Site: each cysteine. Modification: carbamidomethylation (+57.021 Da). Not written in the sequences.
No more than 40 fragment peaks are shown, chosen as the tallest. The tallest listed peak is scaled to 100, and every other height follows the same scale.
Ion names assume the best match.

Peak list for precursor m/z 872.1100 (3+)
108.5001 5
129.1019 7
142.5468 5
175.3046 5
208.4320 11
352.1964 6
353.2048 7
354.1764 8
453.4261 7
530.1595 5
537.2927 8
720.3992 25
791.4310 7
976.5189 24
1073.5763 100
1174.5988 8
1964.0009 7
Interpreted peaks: y6-NH3++ (352.1964), internal PGGAA (354.1764), y11++ (537.2927), y6 (720.3992), y7 (791.4310), y10 (976.5189), y11 (1073.5763), y12 (1174.5988)
Ranking:
  AGVTDGNEVAKAQQATPGGAAPTIFSR - low, 60%
Observed mass: 2613.308 Da

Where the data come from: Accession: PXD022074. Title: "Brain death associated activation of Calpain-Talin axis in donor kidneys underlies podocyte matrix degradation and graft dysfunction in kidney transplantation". This one is from Homo sapiens. Experimental condition: run type: fraction series; material: kidney cortex biopsy, pooled; fraction: gel slice 22. Digestion of the proteins employed trypsin. MS used: Q Exactive HF.